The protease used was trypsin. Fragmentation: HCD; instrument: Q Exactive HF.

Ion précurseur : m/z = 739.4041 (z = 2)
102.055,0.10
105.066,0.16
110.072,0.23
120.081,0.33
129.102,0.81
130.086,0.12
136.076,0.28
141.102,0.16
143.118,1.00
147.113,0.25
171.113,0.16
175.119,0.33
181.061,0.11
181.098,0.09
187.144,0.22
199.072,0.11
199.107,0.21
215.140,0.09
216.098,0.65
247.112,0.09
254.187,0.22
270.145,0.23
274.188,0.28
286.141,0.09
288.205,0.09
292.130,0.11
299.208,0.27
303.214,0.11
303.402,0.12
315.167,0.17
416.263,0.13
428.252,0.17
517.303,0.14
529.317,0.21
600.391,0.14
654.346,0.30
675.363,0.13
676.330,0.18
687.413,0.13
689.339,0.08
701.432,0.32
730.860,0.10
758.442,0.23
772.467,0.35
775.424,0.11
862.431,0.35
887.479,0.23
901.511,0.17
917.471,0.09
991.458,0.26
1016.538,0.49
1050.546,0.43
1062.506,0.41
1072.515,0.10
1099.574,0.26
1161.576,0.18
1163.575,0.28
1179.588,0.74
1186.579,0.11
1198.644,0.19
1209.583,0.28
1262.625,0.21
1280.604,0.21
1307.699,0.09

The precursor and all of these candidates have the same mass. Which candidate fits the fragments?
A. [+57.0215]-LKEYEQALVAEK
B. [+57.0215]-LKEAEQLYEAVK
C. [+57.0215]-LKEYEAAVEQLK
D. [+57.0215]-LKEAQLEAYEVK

C: [+57.0215]-LKEYEAAVEQLK.

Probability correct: 90%
Fragment ions:
imm. E 102.055
y1-H2O 129.102
y1-NH3 130.086
imm. Y 136.076
a1 143.118
y1 147.113
b1 171.113
b2 299.208
b3 428.252
y4 517.303
y11 2+ 654.346
y6 687.413
y7 758.442
b7 862.431
y8 887.479
y9 1050.546
y10-H2O 1161.576
y10 1179.588
y11 1307.699